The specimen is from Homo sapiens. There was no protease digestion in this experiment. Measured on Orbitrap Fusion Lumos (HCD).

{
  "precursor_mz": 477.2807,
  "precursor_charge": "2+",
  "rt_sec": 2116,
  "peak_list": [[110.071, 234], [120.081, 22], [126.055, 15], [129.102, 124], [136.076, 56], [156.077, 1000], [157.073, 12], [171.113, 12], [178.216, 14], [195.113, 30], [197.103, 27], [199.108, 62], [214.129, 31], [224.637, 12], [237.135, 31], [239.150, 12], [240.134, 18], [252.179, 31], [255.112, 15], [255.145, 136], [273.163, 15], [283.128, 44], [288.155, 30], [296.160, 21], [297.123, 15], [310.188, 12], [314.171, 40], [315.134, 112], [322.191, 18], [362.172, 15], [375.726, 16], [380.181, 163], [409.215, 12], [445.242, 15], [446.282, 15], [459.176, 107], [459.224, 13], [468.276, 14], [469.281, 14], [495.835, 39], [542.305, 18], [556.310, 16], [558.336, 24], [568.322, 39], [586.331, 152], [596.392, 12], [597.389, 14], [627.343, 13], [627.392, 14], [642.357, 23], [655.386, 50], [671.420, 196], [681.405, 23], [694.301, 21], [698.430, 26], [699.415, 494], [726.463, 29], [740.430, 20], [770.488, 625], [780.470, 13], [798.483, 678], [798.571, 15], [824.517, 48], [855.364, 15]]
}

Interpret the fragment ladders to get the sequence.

For precursor m/z 477.2807 and charge 2+: neutral mass 952.547 Da.

y series, read from the C-terminus, beginning at water plus a proton (19.018):
y1 156.077: +137.059 = H
y2 255.145: +99.068 = V
y4 469.281: +214.136 = a mass that would fit L/I + T
y5 556.310: +87.029 = S
y6 627.343: +71.033 = A
y7 740.430: +113.087 = L/I
Going from the last y ion to the whole peptide (MH+): 213.12 = a mass that would fit G + R, or N + V

b ions, from the N-terminus, starting at a proton (1.007):
b2 214.129: +213.122 = a mass that would fit G + R, or N + V
b? 586.331: +372.202 = unidentified residues
b? 699.415: +113.084 = L/I
b? 798.483: +99.068 = V
From the end of the b ladder to the whole peptide (MH+, less water): 137.06 = H

From b 586.331, y 469.281 and the neutral mass: 101.05 = T

These steps get as far as <gap 213.122>LASTLVH, leaving the gaps open. Any L could be I.

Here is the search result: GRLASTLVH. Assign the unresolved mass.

213.122 = GR (calculated 213.123)
Total: 952.545 Da calculated, 952.547 Da from the precursor.

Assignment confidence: 0.99
Annotated peaks: 110.071: Imm-H, 156.077: y1, 197.103: b2-NH3, 214.129: b2, 237.135: y2-H2O, 255.145: y2, 310.188: b3-NH3, 468.276: precursor-H2O^2+, 469.281: y4, 556.310: y5, 558.336: a6, 568.322: b6-H2O, 586.331: b6, 627.343: y6, 671.420: a7, 681.405: b7-H2O, 699.415: b7, 740.430: y7, 770.488: a8, 780.470: b8-H2O, 798.483: b8